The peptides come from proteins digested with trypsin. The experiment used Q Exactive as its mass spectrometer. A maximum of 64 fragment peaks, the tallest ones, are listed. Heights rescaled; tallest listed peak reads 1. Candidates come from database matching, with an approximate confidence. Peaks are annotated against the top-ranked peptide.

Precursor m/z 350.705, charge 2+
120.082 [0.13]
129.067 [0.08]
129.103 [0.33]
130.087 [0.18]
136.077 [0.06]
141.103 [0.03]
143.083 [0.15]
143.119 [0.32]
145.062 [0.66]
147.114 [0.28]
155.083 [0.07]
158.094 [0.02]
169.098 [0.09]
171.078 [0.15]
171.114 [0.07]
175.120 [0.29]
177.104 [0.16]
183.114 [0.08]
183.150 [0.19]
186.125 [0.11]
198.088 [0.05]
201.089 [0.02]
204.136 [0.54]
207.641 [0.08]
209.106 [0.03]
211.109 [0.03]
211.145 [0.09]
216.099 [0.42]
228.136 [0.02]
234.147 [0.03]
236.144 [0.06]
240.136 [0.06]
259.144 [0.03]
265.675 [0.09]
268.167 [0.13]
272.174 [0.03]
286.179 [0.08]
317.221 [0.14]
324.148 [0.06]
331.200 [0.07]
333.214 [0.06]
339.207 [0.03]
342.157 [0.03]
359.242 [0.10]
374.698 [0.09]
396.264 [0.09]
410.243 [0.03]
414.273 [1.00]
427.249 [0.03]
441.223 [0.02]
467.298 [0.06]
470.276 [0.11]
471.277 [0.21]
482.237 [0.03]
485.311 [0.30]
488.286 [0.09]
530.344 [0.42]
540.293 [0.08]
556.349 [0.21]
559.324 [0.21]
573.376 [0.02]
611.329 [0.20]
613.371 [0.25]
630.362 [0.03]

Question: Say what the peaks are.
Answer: 147.114 y1 +K; 204.136 y2 +G; 317.221 y3 +L; 414.273 y4 +P; 207.641 y4++; 485.311 y5 +A; 556.349 y6 +A; 613.371 y7 +G; 145.062 b2 +SG; 216.099 b3 +A; 129.103 y1-H2O; 130.087 y1-NH3; 186.125 y2-H2O; 396.264 y4-H2O; 198.088 b3-H2O; 129.067 internal GA; 141.103 internal AP-CO; 143.083 internal AA; 143.119 internal LG-CO; 169.098 internal AP; 171.114 internal LG; 183.150 internal PL-CO; 211.145 internal PL; 240.136 internal AAP; 268.167 internal PLG; 339.207 internal APLG

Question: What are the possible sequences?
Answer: SGAAPLGK
ID confidence: 0.99